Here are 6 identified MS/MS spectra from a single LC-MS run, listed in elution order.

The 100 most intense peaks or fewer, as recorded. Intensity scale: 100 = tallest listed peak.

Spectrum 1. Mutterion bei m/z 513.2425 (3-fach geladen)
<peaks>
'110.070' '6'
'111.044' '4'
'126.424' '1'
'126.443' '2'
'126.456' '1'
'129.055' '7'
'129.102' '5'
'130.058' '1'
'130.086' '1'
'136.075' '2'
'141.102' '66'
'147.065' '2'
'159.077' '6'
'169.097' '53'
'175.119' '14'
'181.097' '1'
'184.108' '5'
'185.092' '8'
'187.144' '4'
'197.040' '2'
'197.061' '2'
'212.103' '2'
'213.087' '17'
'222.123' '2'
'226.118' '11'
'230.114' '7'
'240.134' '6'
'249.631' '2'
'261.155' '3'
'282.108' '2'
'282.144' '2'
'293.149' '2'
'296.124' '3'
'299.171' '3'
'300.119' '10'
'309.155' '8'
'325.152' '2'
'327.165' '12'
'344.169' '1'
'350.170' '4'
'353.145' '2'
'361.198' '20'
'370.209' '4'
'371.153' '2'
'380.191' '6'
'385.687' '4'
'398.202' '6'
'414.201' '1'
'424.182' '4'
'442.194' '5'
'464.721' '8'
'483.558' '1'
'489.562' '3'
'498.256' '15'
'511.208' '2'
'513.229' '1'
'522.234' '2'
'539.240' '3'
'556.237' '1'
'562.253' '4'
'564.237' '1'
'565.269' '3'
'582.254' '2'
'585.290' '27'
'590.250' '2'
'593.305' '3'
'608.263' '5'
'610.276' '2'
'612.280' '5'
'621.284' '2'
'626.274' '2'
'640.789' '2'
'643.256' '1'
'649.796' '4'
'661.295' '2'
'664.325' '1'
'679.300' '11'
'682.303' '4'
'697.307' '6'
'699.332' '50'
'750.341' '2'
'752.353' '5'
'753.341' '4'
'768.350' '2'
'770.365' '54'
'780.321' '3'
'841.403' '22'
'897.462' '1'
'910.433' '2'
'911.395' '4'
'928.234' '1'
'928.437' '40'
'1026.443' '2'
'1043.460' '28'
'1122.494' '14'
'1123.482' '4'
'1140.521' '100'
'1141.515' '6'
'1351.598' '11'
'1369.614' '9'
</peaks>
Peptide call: APAGTPDSAANSHWR, probability 99%
Monoisotopic mass: 1536.7070 Da
Backbone bonds with an ion: 14 of 14
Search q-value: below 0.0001
Precursor neutral mass: 1536.706 Da
Ion assignments: 110.070 = immonium H, 141.102 = a(2), 159.077 = internal GT, 169.097 = b(2), 175.119 = y(1), 185.092 = internal PD-CO, 212.103 = internal AGT-H2O, 213.087 = internal PD, 222.123 = b(3)-H2O, 226.118 = internal PAG, 230.114 = internal AGT, 240.134 = b(3), 249.631 = y(3)^2, 282.108 = internal PDS-H2O, 293.149 = y(4)^2, 300.119 = internal PDS, 327.165 = internal PAGT, 344.169 = y(2)-NH3, 350.170 = y(5)^2, 361.198 = y(2), 370.209 = a(5), 371.153 = internal GTPD, 380.191 = b(5)-H2O, 385.687 = y(6)^2, 398.202 = b(5), 442.194 = internal PDSAA, 464.721 = y(8)^2, 489.562 = y(14)^3, 498.256 = y(3), 522.234 = y(9)^2, 556.237 = internal PDSAAN, 562.253 = y(10)-NH3^2, 585.290 = y(4), 610.276 = b(7), 612.280 = y(11)-H2O^2, 621.284 = y(11)^2, 640.789 = y(12)-H2O^2, 649.796 = y(12)^2, 679.300 = b(8)-H2O, 682.303 = b(14)^2, 697.307 = b(8), 699.332 = y(5), 750.341 = b(9)-H2O, 752.353 = y(6)-H2O, 753.341 = y(6)-NH3, 768.350 = b(9), 770.365 = y(6), 841.403 = y(7), 910.433 = y(8)-H2O, 928.437 = y(8), 1026.443 = y(9)-NH3, 1043.460 = y(9), 1122.494 = y(10)-H2O, 1123.482 = y(10)-NH3, 1140.521 = y(10), 1141.515 = y(10) 13C, 1351.598 = y(13)-H2O, 1369.614 = y(13)

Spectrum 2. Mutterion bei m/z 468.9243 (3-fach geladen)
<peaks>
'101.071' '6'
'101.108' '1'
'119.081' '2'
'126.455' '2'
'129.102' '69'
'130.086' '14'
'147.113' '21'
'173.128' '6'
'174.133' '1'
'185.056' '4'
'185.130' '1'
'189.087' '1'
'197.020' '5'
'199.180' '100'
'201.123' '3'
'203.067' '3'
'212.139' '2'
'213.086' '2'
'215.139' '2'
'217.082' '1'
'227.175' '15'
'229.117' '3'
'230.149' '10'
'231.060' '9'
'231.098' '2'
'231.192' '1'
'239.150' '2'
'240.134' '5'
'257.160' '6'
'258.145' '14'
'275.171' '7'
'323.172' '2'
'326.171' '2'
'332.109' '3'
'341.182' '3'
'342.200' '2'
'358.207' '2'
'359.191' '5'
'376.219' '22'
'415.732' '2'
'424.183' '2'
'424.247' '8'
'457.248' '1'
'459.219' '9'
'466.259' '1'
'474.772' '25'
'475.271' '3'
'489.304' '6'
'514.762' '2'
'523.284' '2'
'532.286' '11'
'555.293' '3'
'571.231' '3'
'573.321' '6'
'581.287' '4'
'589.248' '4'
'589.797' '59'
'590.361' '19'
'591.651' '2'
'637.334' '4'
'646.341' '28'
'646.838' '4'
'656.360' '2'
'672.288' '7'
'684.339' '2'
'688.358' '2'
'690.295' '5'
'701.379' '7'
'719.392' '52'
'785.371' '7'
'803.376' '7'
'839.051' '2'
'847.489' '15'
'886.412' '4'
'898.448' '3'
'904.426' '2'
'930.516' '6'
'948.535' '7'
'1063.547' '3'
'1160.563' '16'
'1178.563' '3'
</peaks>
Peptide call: LIDDTKETITQK, probability 99%
Monoisotopic mass: 1403.7508 Da
Backbone bonds with an ion: 10 of 11
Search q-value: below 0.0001
Precursor neutral mass: 1403.751 Da
Ion assignments: 101.071 = immonium Q, 101.108 = immonium K, 129.102 = y(1)-H2O, 130.086 = y(1)-NH3, 147.113 = y(1), 189.087 = internal DT-CO, 199.180 = a(2), 201.123 = internal ID-CO, 203.067 = internal DD-CO, 212.139 = internal TK-H2O, 213.086 = internal ET-H2O, 215.139 = internal TI, 217.082 = internal DT, 227.175 = b(2), 229.117 = internal ID, 230.149 = internal TK, 231.060 = internal DD, 231.098 = internal ET, 257.160 = y(2)-H2O, 258.145 = y(2)-NH3, 275.171 = y(2), 332.109 = internal DDT, 342.200 = b(3), 358.207 = y(3)-H2O, 359.191 = y(3)-NH3, 376.219 = y(3), 415.732 = y(7)-NH3^2, 424.247 = y(7)^2, 466.259 = y(8)-NH3^2, 474.772 = y(8)^2, 475.271 = y(8)^2 13C, 489.304 = y(4), 523.284 = y(9)-H2O^2, 532.286 = y(9)^2, 573.321 = y(5)-NH3, 581.287 = y(10)-NH3^2, 589.797 = y(10)^2, 637.334 = y(11)-H2O^2, 646.341 = y(11)^2, 646.838 = y(11)^2 13C, 701.379 = y(6)-H2O, 719.392 = y(6), 847.489 = y(7), 898.448 = b(8)-H2O, 930.516 = y(8)-H2O, 948.535 = y(8)

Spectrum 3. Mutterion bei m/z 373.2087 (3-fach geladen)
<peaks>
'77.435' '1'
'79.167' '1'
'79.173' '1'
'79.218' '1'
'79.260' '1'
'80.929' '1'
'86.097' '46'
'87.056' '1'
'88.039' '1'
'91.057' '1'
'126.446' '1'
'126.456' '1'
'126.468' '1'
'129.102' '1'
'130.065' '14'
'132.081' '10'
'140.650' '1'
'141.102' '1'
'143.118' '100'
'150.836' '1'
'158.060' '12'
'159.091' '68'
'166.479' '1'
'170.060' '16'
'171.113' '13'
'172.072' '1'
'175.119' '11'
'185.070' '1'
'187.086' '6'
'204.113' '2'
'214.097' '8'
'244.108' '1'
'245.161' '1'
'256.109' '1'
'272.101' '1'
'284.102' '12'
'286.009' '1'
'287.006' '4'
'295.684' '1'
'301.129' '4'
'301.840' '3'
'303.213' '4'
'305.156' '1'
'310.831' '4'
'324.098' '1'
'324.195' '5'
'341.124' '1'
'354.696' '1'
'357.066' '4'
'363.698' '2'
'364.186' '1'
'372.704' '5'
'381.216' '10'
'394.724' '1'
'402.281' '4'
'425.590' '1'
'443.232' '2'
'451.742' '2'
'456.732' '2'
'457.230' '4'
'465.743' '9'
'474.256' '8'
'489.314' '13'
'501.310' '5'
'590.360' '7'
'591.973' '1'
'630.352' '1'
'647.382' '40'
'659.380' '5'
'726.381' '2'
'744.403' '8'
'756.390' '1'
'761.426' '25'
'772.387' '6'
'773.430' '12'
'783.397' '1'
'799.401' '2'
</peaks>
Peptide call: GLWNGTSVKR, probability 99%
Monoisotopic mass: 1116.6040 Da
Backbone bonds with an ion: 8 of 9
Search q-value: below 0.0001
Precursor neutral mass: 1116.604 Da
Ion assignments: 86.097 = immonium L/I, 87.056 = immonium N, 143.118 = a(2), 159.091 = immonium W, 171.113 = b(2), 172.072 = internal NG, 175.119 = y(1), 245.161 = y(4)^2, 295.684 = y(5)^2, 301.129 = internal WN, 303.213 = y(2), 324.195 = y(6)^2, 381.216 = y(7)^2, 402.281 = y(3), 465.743 = y(8)-NH3^2, 474.256 = y(8)^2, 489.314 = y(4), 590.360 = y(5), 630.352 = y(6)-NH3, 647.382 = y(6), 744.403 = y(7)-NH3, 761.426 = y(7)

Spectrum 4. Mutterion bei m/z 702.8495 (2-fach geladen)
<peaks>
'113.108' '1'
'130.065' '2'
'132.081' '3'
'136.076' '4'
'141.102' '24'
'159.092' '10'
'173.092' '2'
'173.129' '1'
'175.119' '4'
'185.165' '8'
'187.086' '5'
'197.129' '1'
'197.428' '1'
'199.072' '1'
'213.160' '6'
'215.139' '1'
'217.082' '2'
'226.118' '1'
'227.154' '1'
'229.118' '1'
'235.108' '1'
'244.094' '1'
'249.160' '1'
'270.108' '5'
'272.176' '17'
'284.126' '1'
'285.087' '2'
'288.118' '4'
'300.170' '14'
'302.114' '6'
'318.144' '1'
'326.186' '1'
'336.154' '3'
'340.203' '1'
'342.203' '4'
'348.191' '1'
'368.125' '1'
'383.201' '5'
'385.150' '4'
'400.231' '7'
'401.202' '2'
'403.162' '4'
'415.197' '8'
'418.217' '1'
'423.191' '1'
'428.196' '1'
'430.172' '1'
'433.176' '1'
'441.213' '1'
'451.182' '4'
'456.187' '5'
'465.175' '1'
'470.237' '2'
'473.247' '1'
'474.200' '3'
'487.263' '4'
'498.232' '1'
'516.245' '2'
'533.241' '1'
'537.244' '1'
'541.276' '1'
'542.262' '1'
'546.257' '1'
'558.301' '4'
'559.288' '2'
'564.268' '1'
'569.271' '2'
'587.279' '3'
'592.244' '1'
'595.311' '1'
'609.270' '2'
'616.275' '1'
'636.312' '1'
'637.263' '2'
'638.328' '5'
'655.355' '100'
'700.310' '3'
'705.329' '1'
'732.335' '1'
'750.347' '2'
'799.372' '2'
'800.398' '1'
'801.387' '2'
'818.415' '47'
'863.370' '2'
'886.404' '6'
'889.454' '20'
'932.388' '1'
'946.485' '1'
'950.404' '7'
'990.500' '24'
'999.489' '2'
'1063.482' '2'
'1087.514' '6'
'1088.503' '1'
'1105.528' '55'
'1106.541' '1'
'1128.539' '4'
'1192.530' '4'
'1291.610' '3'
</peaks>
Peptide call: IWDTAYPASPQR, probability 99%
Monoisotopic mass: 1403.6834 Da
Backbone bonds with an ion: 10 of 11
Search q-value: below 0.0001
Precursor neutral mass: 1403.684 Da
Ion assignments: 136.076 = immonium Y, 159.092 = immonium W, 173.092 = internal TA, 175.119 = y(1), 199.072 = internal DT-H2O, 217.082 = internal DT, 226.118 = internal PQ, 235.108 = internal AY, 270.108 = internal DTA-H2O, 272.176 = a(2), 288.118 = internal DTA, 300.170 = b(2), 302.114 = internal WD, 318.144 = internal TAY-H2O, 336.154 = internal TAY, 383.201 = y(3)-NH3, 385.150 = internal WDT-H2O, 400.231 = y(3), 401.202 = y(7)-NH3^2, 403.162 = internal WDT, 415.197 = b(3), 451.182 = internal DTAY, 470.237 = y(4)-NH3, 474.200 = internal WDTA, 487.263 = y(4), 498.232 = b(4)-H2O, 516.245 = b(4), 541.276 = y(5)-NH3, 558.301 = y(5), 559.288 = a(5), 569.271 = b(5)-H2O, 587.279 = b(5), 638.328 = y(6)-NH3, 655.355 = y(6), 732.335 = b(6)-H2O, 750.347 = b(6), 800.398 = y(7)-H2O, 801.387 = y(7)-NH3, 818.415 = y(7), 889.454 = y(8), 990.500 = y(9), 1087.514 = y(10)-H2O, 1088.503 = y(10)-NH3, 1105.528 = y(10), 1106.541 = y(10) 13C, 1291.610 = y(11)

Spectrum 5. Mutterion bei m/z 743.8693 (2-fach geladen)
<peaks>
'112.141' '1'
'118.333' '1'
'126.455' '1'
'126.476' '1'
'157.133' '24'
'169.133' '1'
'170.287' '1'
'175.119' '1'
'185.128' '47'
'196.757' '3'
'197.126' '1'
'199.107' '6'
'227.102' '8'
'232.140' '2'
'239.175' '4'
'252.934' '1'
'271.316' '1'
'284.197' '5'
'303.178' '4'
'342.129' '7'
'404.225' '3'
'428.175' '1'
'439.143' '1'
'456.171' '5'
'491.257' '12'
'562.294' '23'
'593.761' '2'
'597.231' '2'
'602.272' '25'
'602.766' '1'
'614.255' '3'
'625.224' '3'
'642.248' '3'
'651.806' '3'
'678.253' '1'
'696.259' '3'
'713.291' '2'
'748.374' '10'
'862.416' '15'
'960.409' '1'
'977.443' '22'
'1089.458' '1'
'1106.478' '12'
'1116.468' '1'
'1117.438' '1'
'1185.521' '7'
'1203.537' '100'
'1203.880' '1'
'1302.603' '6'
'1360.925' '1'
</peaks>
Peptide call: AIVPEDNWASTAGR, probability 99%
Monoisotopic mass: 1485.7212 Da
Backbone bonds with an ion: 12 of 13
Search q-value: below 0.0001
Precursor neutral mass: 1485.724 Da
Ion assignments: 157.133 = a(2), 175.119 = y(1), 185.128 = b(2), 199.107 = internal PE-CO, 227.102 = internal PE, 232.140 = y(2), 284.197 = b(3), 303.178 = y(3), 342.129 = internal PED, 404.225 = y(4), 456.171 = internal PEDN, 491.257 = y(5), 562.294 = y(6), 593.761 = y(11)-NH3^2, 602.272 = y(11)^2, 642.248 = internal PEDNW, 651.806 = y(12)^2, 713.291 = internal PEDNWA, 748.374 = y(7), 862.416 = y(8), 960.409 = y(9)-NH3, 977.443 = y(9), 1089.458 = y(10)-NH3, 1106.478 = y(10), 1185.521 = y(11)-H2O, 1203.537 = y(11), 1302.603 = y(12)

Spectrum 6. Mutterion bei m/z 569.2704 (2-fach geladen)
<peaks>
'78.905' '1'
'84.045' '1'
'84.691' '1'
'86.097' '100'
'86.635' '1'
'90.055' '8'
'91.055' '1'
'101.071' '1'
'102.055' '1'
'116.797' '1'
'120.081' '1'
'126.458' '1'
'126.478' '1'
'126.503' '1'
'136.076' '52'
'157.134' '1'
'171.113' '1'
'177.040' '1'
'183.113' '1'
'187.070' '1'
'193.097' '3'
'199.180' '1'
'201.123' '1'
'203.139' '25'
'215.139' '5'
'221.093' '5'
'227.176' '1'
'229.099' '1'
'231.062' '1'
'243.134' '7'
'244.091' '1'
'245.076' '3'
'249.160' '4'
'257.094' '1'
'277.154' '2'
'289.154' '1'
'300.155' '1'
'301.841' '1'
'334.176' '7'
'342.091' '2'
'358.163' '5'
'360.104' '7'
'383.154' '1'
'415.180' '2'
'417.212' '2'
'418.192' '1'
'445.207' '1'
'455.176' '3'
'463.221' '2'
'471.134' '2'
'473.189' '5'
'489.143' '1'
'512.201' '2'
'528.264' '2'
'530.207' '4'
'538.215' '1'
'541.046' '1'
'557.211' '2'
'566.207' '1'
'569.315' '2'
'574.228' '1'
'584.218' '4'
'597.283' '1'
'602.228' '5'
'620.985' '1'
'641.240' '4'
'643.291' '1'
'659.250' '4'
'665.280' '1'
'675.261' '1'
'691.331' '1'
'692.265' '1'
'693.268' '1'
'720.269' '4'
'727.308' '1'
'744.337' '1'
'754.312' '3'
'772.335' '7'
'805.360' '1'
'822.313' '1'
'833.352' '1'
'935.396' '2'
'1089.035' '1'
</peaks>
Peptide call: LEDDELGYLA, probability 98%
Monoisotopic mass: 1136.5237 Da
Backbone bonds with an ion: 7 of 9
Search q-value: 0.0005
Precursor neutral mass: 1136.526 Da
Ion assignments: 84.045 = immonium E-H2O, 86.097 = immonium L/I, 90.055 = y(1), 102.055 = immonium E, 136.076 = immonium Y, 171.113 = internal LG, 193.097 = internal GY-CO, 203.139 = y(2), 215.139 = a(2), 221.093 = internal GY, 231.062 = internal DD, 243.134 = b(2), 245.076 = internal ED, 249.160 = internal YL-CO, 277.154 = internal YL, 300.155 = internal ELG, 334.176 = internal LGY, 342.091 = internal EDD-H2O, 358.163 = b(3), 360.104 = internal EDD, 415.180 = internal DELG, 455.176 = b(4)-H2O, 463.221 = internal ELGY, 473.189 = b(4), 489.143 = internal EDDE, 584.218 = b(5)-H2O, 602.228 = b(5), 744.337 = a(7), 754.312 = b(7)-H2O, 772.335 = b(7), 935.396 = b(8)

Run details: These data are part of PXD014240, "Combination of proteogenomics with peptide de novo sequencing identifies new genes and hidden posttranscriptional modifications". Organism: Sordaria macrospora. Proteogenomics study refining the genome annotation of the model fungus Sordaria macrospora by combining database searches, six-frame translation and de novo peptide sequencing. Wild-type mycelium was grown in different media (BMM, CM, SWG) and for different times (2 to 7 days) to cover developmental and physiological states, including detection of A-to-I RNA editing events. The sample: strain: R19027 (wild type); genotype: wild type; genome: PRJNA391581; material: mycelium; time: 7 days; medium: BMM liquid medium; method: trypsin digestion, pH 8. The proteins were cleaved with trypsin.